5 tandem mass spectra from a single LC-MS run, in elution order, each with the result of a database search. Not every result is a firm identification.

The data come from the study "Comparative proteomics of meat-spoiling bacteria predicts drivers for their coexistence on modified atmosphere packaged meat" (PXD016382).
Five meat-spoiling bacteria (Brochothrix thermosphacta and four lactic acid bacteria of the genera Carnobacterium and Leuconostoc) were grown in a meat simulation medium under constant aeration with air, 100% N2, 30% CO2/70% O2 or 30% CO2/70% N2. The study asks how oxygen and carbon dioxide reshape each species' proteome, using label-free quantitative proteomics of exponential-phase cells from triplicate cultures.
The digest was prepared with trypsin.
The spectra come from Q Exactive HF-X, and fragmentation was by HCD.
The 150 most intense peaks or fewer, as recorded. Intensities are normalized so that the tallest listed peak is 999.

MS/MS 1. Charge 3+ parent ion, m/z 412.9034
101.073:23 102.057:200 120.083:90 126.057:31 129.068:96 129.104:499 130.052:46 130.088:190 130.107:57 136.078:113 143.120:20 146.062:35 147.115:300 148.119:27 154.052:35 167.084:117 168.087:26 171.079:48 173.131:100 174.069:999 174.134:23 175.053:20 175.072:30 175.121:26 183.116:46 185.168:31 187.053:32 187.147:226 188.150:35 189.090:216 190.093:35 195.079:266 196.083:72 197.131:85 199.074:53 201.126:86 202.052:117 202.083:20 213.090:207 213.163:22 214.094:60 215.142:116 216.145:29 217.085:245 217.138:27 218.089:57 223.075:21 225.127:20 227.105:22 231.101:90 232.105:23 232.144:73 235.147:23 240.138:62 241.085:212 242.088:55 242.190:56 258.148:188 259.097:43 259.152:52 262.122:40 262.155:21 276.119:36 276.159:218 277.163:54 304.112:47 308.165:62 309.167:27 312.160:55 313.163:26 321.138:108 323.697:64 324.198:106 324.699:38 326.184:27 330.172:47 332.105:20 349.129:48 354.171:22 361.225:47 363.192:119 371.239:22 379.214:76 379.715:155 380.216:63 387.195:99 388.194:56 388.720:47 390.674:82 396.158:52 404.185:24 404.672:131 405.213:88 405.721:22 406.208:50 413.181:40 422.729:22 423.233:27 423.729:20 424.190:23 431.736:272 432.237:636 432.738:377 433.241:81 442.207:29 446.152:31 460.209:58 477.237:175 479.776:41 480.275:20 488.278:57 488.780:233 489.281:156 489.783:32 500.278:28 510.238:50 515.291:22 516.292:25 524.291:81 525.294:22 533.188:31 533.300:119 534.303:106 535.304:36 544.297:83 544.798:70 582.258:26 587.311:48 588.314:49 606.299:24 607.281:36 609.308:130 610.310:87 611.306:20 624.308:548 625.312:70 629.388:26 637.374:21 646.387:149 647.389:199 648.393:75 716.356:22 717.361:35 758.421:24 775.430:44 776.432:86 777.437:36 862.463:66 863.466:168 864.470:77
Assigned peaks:
* 189.09 = b2
* 136.08 = Imm-Y
* 524.29 = y4
* 171.08 = b2-H2O
* 361.23 = y3
* 190.09 = b2 isotope
* 423.23 = y7-NH3^2
* 175.12 = y1
* 101.07 = Imm-Q
* 525.29 = y4 isotope
* 262.16 = y2
* 637.37 = y5
Suggested sequence: TSKGPQIYVSR isolated at M+1 0.45

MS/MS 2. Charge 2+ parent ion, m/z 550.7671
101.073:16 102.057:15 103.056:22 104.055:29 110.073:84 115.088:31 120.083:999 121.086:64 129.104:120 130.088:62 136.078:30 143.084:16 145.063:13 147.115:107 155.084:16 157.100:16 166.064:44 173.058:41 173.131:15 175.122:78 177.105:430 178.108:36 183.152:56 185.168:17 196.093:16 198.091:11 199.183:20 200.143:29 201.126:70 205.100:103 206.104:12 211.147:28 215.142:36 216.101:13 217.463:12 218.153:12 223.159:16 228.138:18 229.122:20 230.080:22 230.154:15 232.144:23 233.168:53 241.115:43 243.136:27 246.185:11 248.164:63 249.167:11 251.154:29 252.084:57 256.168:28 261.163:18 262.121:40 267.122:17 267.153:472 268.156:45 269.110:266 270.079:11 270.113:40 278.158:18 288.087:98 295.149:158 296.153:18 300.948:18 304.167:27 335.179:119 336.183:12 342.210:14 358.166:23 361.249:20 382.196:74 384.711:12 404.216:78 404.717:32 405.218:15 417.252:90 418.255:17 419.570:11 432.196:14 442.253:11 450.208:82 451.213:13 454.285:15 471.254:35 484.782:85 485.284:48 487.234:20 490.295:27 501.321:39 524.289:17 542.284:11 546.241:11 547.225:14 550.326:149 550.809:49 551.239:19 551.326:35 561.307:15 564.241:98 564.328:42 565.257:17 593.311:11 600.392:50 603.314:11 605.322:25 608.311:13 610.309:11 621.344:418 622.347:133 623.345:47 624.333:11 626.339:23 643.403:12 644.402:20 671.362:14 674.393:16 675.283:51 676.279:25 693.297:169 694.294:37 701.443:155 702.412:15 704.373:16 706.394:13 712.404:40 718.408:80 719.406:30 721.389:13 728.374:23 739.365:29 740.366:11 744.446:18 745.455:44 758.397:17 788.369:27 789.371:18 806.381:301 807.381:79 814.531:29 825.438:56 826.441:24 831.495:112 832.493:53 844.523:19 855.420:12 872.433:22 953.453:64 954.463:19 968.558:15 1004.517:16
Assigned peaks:
* 120.08 = Imm-F
* 267.15 = a2
* 806.38 = y7
* 693.30 = y6
* 295.15 = b2
* 129.10 = y1-H2O
* 335.18 = y3
* 147.12 = y1
* 450.21 = y4
* 807.38 = y7 isotope
* 953.45 = y8
* 121.09 = Imm-F isotope
* 130.09 = y1-NH3
* 233.17 = internal FI-CO
* 675.28 = y6-H2O
* 268.16 = a2 isotope
* 173.06 = internal N(deam)G
* 215.14 = internal IE-CO
* 104.06 = Imm-M
* 243.14 = internal IE
* 788.37 = y7-H2O
* 230.08 = internal NN(deam)
* 954.46 = y8 isotope
* 789.37 = y7-H2O isotope
* 278.16 = y2
* 261.16 = internal FI
* 296.15 = b2 isotope
* 102.06 = Imm-E
* 547.23 = y5-NH3
* 432.20 = y4-H2O
* 145.06 = internal N(deam)G-CO
* 451.21 = y4 isotope
* 336.18 = y3 isotope
Suggested sequence: FFIENN(deam)GMK 0.99
Intensity explained: 40%; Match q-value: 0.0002

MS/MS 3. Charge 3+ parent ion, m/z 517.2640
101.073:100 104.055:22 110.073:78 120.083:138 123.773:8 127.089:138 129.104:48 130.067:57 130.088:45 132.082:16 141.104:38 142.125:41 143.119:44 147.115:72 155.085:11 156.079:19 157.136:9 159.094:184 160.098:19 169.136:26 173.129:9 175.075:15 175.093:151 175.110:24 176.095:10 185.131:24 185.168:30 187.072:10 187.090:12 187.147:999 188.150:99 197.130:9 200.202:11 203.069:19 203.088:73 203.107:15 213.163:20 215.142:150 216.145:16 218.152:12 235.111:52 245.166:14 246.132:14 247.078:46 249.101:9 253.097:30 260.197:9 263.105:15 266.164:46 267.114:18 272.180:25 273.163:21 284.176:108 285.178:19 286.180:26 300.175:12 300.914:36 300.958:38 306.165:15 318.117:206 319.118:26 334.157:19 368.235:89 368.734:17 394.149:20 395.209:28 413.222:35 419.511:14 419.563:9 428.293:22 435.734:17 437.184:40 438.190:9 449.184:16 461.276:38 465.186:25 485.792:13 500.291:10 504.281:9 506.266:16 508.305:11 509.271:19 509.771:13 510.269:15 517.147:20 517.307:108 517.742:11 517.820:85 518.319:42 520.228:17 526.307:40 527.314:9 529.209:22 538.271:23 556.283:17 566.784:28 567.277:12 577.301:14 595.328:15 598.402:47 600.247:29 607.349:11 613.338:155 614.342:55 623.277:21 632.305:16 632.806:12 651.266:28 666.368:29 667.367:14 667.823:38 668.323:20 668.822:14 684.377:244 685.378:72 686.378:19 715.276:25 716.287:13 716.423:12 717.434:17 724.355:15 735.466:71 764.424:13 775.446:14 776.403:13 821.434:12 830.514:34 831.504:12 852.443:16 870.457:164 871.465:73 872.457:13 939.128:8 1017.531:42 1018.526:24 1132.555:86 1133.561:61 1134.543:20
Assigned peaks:
* 187.15 = a2
* 684.38 = y6
* 318.12 = internal AMD
* 159.09 = Imm-W
* 870.46 = y7
* 613.34 = y5
* 175.09 = internal AM-CO
* 215.14 = b2
* 120.08 = Imm-F
* 284.18 = y2
* 188.15 = a2 isotope
* 1132.56 = y9
* 110.07 = Imm-H
* 203.09 = internal AM
* 871.47 = y7 isotope
* 147.12 = y1
* 685.38 = y6 isotope
* 1133.56 = y9 isotope
* 614.34 = y5 isotope
* 235.11 = internal DF-CO
* 129.10 = y1-H2O
* 247.08 = internal MD
* 266.16 = y2-H2O
* 130.09 = y1-NH3
* 1017.53 = y8
* 526.31 = y4
* 667.82 = y11^2
* 413.22 = y3
* 666.37 = y6-H2O
* 395.21 = y3-H2O
* 566.78 = y9^2
* 286.18 = b3
* 319.12 = internal AMD isotope
* 465.19 = internal AMDF
* 185.13 = internal IA
* 1018.53 = y8 isotope
* 104.06 = Imm-M
* 394.15 = internal MDF
* 668.32 = y11^2 isotope
* 686.38 = y6 2nd isotope
* 509.27 = y8^2
* 285.18 = y2 isotope
* 160.10 = Imm-W isotope
* 267.11 = internal EH
* 435.73 = y7^2
* 520.23 = internal DFWA
* 852.44 = y7-H2O
* 632.31 = y10^2
* 216.15 = b2 isotope
* 595.33 = y5-H2O
* 510.27 = y8^2 2nd isotope
* 263.11 = internal DF
* 667.37 = y6-H2O isotope
* 668.82 = y11^2 2nd isotope
* 509.77 = y8^2 isotope
* 632.81 = y10^2 isotope
* 176.10 = internal AM-CO isotope
* 527.31 = y4 isotope
* 249.10 = internal EH-H2O
* 157.14 = internal IA-CO
* 197.13 = b2-H2O
Suggested sequence: TIAMDFWASLEHK isolated at M+1 0.99
Intensity explained: 67%; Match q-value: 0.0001

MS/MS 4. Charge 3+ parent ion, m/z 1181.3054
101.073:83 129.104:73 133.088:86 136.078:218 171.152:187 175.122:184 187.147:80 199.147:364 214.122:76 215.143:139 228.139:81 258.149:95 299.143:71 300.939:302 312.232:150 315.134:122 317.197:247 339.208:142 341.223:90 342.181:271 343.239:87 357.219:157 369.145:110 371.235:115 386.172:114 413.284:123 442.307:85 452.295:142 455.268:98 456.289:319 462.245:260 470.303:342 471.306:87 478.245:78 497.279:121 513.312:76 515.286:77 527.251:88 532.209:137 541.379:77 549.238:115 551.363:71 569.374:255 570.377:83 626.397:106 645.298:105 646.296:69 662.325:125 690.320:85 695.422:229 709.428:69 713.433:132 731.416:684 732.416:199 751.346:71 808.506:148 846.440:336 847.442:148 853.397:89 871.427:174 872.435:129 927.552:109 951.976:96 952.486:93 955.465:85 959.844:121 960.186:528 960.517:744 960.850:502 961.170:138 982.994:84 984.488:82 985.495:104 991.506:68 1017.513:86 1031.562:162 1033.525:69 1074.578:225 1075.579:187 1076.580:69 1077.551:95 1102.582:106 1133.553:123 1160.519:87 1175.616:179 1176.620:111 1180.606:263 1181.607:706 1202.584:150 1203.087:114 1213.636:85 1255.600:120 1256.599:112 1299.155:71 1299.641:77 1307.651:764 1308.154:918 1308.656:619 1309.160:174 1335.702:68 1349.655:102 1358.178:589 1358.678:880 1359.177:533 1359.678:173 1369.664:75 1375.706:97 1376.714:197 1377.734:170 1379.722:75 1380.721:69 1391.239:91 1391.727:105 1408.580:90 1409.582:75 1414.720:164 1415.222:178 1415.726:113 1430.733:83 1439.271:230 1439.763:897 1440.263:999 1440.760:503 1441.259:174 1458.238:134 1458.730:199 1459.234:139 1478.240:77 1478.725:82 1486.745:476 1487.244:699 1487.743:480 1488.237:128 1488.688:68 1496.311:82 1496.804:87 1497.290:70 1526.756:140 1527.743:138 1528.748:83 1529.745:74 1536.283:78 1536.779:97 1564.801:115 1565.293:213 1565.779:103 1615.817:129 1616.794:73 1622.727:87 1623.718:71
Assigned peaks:
* 1308.15 = y25^2 isotope
* 1358.68 = y26^2 isotope
* 1307.65 = y25^2
* 1487.24 = y29^2 isotope
* 731.42 = y7
* 1308.66 = y25^2 2nd isotope
* 1358.18 = y26^2
* 1359.18 = y26^2 2nd isotope
* 1487.74 = y29^2 2nd isotope
* 1486.75 = y29^2
* 199.15 = b2
* 470.30 = b5
* 846.44 = y8
* 569.37 = b6
* 695.42 = b8-H2O
* 1565.29 = y31^2 isotope
* 1458.73 = y28^2 isotope
* 732.42 = y7 isotope
* 171.15 = a2
* 175.12 = y1
* 1415.22 = y27^2 isotope
* 1309.16 = y25^2 3rd isotope
* 1359.68 = y26^2 3rd isotope
* 1414.72 = y27^2
* 1031.56 = y10
* 357.22 = internal VGSI
* 1202.58 = y23^2
* 312.23 = b3
* 808.51 = b9-H2O
* 847.44 = y8 isotope
* 452.30 = b5-H2O
* 1459.23 = y28^2 2nd isotope
* 532.21 = internal EESW
* 1458.24 = y28^2
* 713.43 = b8
* 1488.24 = y29^2 3rd isotope
* 413.28 = b4
* 315.13 = internal ENA
* 371.24 = internal VITG
* 1564.80 = y31^2
* 1203.09 = y23^2 isotope
* 1415.73 = y27^2 2nd isotope
* 927.55 = b10
* 1102.58 = y11
* 626.40 = b7
* 1349.66 = y26-NH3^2
* 1536.78 = y30^2 isotope
* 258.15 = internal TGV
* 471.31 = b5 isotope
* 442.31 = a5
* 570.38 = b6 isotope
* 1536.28 = y30^2
* 541.38 = a6
* 1478.24 = y29-NH3^2
* 214.12 = internal GVG
* 551.36 = b6-H2O
* 1299.16 = y25-NH3^2
Suggested sequence: VVITGVGSITPLGNTAEESWENALAGKN(deam)GVGELTR isolated at M+1 0.90
Intensity explained: 48%; Protein: 3-oxoacyl-[acyl-carrier-protein] synthase 2 (fabF, A0A1D2KUI8); Species: Brochothrix thermosphacta

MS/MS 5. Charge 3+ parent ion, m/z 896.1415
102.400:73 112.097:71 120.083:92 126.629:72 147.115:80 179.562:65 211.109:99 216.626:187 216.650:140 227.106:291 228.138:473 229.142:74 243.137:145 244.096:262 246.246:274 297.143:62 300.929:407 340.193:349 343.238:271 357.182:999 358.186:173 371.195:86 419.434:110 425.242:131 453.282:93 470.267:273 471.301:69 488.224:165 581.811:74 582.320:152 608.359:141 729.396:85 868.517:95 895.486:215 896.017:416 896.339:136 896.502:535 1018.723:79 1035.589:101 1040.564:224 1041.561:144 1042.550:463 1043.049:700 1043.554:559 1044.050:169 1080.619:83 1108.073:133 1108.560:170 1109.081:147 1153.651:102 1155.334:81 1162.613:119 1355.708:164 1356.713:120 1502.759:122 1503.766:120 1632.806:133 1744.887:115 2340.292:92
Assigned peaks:
* 357.18 = b3
* 1043.05 = y18^2 isotope
* 1043.55 = y18^2 2nd isotope
* 228.14 = b2
* 1042.55 = y18^2
* 340.19 = internal PEI
* 227.11 = internal PE
* 470.27 = b4
* 343.24 = y3
* 244.10 = internal NE
* 1040.56 = y9
* 358.19 = b3 isotope
* 1044.05 = y18^2 3rd isotope
* 488.22 = internal NELM
* 1355.71 = y12
* 582.32 = internal PEIIE
* 243.14 = internal EL
* 1041.56 = y9 isotope
* 608.36 = y5
* 1108.07 = y19^2
* 1356.71 = y12 isotope
* 1153.65 = y10
* 211.11 = b2-NH3
* 868.52 = y7
* 120.08 = Imm-F
* 729.40 = internal PEIIEF
* 147.12 = y1
* 229.14 = b2 isotope
* 471.30 = y4
Suggested sequence: INELMPEIIEFSDLGDFIHQPVK isolated at M+2 0.99
Intensity explained: 61%; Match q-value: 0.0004